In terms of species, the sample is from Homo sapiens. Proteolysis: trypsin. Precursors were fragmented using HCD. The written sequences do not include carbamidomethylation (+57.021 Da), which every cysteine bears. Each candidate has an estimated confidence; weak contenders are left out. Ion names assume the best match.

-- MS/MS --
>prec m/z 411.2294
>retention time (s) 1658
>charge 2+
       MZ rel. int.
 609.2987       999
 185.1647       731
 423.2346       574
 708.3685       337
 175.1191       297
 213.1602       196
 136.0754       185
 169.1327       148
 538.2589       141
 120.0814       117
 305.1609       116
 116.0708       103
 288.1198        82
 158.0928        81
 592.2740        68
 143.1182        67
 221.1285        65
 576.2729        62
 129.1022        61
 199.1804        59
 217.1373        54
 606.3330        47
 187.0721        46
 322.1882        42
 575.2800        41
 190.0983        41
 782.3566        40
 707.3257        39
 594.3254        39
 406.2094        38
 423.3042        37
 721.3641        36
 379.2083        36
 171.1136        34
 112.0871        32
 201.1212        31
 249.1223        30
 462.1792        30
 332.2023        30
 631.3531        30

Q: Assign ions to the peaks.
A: y1 175.1191; y2 322.1882; y3 423.2346; y4 538.2589; y5 609.2987; y6 708.3685; b2 213.1602; y1-NH3 158.0928; y2-NH3 305.1609; y3-NH3 406.2094; y5-NH3 592.2740; a2 185.1647; int. VA-CO 143.1182; int. VA 171.1136; int. AD 187.0721; int. TF-CO 221.1285; int. TF 249.1223; int. ADT 288.1198; imm. R-NH3 112.0871; imm. F 120.0814

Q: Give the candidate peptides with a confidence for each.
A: IVADTFR
Reliability: firm, 99%
Other possibilities: -

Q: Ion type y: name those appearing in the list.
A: y1, y2, y3, y4, y5 and y6.

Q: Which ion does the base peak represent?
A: Assignment for m/z 609.2987: y5, i.e. the last 5 residues (ADTFR), charge 1+.

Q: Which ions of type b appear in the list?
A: b2.